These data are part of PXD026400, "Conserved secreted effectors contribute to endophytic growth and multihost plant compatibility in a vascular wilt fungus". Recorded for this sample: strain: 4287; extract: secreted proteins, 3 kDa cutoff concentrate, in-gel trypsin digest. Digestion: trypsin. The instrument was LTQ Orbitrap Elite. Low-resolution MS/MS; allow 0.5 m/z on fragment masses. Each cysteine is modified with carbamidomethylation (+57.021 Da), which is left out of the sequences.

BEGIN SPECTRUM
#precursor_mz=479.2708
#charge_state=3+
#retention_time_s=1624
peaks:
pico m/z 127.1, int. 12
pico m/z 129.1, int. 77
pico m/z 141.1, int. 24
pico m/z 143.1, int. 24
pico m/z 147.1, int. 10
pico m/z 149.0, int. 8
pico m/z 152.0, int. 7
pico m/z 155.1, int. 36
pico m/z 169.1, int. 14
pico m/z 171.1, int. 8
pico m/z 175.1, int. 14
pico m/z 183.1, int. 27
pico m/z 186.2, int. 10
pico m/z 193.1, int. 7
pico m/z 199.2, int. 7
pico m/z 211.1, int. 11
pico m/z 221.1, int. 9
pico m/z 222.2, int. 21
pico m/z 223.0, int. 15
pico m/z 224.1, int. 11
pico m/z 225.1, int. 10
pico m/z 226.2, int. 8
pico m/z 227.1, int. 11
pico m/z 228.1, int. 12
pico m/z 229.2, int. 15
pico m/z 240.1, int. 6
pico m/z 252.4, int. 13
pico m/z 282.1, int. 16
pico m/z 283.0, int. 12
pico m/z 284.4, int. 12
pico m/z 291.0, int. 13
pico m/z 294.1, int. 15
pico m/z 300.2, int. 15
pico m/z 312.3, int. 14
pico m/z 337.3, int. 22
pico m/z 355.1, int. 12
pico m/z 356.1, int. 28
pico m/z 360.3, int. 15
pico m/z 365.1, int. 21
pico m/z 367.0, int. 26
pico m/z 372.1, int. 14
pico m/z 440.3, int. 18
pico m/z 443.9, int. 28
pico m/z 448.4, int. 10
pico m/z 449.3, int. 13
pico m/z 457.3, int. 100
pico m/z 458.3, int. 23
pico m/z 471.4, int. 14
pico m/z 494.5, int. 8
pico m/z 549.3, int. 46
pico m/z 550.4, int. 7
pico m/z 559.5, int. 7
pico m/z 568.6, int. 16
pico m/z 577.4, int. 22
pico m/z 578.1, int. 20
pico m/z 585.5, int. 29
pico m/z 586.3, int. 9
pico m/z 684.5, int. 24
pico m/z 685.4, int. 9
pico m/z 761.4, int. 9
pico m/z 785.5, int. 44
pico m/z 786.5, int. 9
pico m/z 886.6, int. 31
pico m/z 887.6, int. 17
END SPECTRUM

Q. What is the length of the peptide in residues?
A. The peptide is 15 residues long.

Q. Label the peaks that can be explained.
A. 175.1 y1 | 152.0 y2²⁺ | 360.3 y3 | 457.3 y4 | 229.2 y4²⁺ | 585.5 y5 | 684.5 y6 | 785.5 y7 | 886.6 y8 | 443.9 y8²⁺ | 549.3 y10²⁺ | 577.4 y11²⁺ | 186.2 b3 | 550.4 b7 | 440.3 y4-NH3 | 312.3 a5 | 458.3 y4 iso1 | 586.3 y5 iso1 | 685.4 y6 iso1 | 786.5 y7 iso1 | 887.6 y8 iso1

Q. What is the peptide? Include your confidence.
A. GGAPGPLTTVKPGQR
How sure: confident, 99%

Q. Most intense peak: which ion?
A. What appears at m/z 457.3 is y4, namely the last 4 residues (PGQR), charge 1+.